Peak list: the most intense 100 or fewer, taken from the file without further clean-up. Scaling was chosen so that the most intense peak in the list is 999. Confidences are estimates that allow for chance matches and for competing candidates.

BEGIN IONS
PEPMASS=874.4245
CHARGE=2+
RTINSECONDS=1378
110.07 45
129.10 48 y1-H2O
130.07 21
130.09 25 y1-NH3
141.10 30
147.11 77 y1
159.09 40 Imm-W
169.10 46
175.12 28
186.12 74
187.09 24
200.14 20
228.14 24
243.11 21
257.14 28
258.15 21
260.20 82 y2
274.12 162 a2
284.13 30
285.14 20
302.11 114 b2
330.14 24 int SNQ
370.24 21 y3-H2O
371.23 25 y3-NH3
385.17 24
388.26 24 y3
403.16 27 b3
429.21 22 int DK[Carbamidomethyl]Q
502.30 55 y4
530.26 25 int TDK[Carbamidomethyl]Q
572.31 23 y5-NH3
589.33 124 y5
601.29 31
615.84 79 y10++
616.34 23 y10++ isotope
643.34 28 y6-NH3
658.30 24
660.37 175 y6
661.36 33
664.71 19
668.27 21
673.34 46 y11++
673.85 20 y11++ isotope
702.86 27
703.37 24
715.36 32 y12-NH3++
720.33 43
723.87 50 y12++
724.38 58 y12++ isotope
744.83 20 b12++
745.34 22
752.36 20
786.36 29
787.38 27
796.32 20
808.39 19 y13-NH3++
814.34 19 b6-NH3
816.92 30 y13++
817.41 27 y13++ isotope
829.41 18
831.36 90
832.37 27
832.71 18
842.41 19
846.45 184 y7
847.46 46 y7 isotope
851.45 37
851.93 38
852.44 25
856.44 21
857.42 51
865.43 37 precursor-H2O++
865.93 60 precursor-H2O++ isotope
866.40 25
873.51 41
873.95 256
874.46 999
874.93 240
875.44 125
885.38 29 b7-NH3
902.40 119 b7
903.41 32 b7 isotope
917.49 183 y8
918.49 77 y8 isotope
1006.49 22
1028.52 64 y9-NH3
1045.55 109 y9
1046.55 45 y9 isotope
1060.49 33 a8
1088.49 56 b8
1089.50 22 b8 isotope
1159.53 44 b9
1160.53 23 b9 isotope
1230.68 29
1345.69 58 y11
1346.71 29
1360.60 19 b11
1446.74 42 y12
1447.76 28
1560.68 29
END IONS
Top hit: DWTDK[Carbamidomethyl]QAWASNQLK
Certainty: highly likely, 90%
Formula: C77H114N22O25; Theoretical neutral mass: 1746.8325 Da; Precursor error: +1.1 ppm; Bonds covered: 13 of 13; Protein: V-set and transmembrane domain-containing protein 2-like protein (VSTM2L, Q96N03); Measured neutral mass: 1746.834 Da; Order taken from the database: none

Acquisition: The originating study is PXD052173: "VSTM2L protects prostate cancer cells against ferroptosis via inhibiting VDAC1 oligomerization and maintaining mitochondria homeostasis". This one is from Homo sapiens. Sample details: strain: LNCaP; material: cells; health: prostate cancer; genotype: overexpression of 3xFlag-VSTM2L; treatment: anti-Flag pull-down of VSTM2L; extract: anti-Flag immunoprecipitate, gel bands. The enzyme used for digestion was trypsin. Peptides were fragmented with HCD and the spectra were recorded on Q Exactive HF.